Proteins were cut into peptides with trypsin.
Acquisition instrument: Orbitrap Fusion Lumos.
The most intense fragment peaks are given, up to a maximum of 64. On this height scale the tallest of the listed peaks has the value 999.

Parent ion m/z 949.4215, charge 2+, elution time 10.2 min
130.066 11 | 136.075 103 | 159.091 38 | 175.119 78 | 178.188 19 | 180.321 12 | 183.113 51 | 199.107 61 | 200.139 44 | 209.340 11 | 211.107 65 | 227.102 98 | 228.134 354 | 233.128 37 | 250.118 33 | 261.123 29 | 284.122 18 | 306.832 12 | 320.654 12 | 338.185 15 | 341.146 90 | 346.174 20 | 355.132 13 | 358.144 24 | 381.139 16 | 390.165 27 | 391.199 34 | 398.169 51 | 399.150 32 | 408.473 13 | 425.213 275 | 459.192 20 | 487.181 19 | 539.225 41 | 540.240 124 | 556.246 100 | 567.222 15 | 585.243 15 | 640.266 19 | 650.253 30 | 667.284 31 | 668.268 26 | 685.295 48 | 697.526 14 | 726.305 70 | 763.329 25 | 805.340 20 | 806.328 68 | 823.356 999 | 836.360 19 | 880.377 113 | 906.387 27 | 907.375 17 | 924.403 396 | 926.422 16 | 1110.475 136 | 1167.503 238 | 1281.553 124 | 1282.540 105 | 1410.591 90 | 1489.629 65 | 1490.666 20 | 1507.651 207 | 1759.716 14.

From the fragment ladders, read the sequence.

The 2+ precursor ion, m/z 949.4215, has neutral mass 1896.828 Da.

Here is the y series, read from the C-terminus and starting from water plus a proton (19.018):
y1 175.119: +156.101 = R
y2 338.185: +163.066 = Y
y3 425.213: +87.028 = S
y4 540.240: +115.027 = D
y? 726.305: +186.065 = a gap that could be W, or A + D, or E + G
y? 823.356: +97.051 = P
y? 924.403: +101.047 = T
y? 1110.475: +186.072 = W
y? 1167.503: +57.028 = G
y? 1281.553: +114.050 = N
y? 1410.591: +129.038 = E
y? 1507.651: +97.060 = P
Delta (MH+ - last y): 390.18 = unidentified residues

b ladder from the N-terminus, baseline proton = 1.007:
b2 228.134: +227.127 = a gap that could be A + R, or L/I + N, or Q + V
b3 391.199: +163.065 = Y

Combined: (227.127 Da)YPENGWTP(186.065 Da)DSYR. These steps give only the mass of each gap.

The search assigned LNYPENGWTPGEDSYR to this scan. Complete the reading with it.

Gap 227.127 -> LN (227.127)
Gap 186.065 -> GE (186.064)
Whole peptide: calculated 1896.828 Da, measured 1896.828.

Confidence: 99%
Fragment assignments:
mz,ion
136.075,imm(Y)
159.091,imm(W)
175.119,y1
199.107,internal TP
200.139,a2
211.107,b2-NH3
227.102,internal PE
228.134,b2
233.128,internal YP-CO
261.123,internal YP
284.122,internal PGE
338.185,y2
341.146,internal PEN
390.165,internal YPE
391.199,b3
398.169,internal PENG
399.150,internal PGED
425.213,y3
540.240,y4
685.295,internal PENGWT
726.305,y6
805.340,y7-H2O
806.328,y7-NH3
823.356,y7
906.387,y8-H2O
907.375,y8-NH3
924.403,y8
1110.475,y9
1167.503,y10
1281.553,y11
1410.591,y12
1489.629,y13-H2O
1507.651,y13